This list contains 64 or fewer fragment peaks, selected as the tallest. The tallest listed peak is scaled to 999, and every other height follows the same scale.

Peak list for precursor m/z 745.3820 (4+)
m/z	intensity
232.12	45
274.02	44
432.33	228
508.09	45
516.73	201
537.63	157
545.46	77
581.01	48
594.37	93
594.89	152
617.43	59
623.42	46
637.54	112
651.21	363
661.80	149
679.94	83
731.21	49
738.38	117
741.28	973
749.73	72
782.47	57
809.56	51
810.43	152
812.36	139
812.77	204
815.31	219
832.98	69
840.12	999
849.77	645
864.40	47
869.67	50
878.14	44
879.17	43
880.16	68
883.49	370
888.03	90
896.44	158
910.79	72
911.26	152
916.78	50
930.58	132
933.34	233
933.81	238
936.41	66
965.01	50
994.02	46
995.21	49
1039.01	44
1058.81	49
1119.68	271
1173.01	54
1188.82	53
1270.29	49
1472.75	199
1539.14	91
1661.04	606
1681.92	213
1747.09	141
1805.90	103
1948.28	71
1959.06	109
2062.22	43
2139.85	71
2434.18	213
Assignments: 232.12 [y2 +GR]; 432.33 [y4 +TV]; 545.46 [y5 +L]; 516.73 [y9^2]; 1119.68 [y10 +S]; 840.12 [y15^2]; 896.44 [y16^2 +L]; 537.63 [b9^2]; 594.37 [b10^2 +I]; 651.21 [b11^2 +L]; 809.56 [b14^2 +GME]; 1747.09 [b15 +E]; 930.58 [b16^2 +L]; 1039.01 [b18^2 +SE]; 2434.18 [b21 +DDK]; 812.36 [b21^3]; 849.77 [b22^3 +L]; 883.49 [b23^3 +T]; 916.78 [b24^3 +V]; 1472.75 [y13-H2O]; 1959.06 [y18-NH3]; 933.34 [y25-H2O^3]; 965.01 [b17-H2O^2]; 741.28 [prec-H2O^4]
Candidate sequences:
1) YKELQDIIAILGMEELSEDDKLTVGR (prob. 0.99)
Formula: C130H216N32O45S | Monoisotopic mass: 2977.5318 Da | Error: -11.0 ppm | Backbone bonds with an ion: 12 of 25 | Measured neutral mass: 2977.499 Da

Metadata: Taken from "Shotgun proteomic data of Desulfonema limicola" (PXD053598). Sample from Desulfonema limicola str. Jadebusen. Conditions of this sample: strain: Jadebusen; material: cells; extract: whole-cell urea/thiourea lysate, tryptic in-solution digest (shotgun). The peptides result from digestion with trypsin. MS instrument: Bruker Daltonics amaZon series. Fragment tolerance: 0.5 m/z.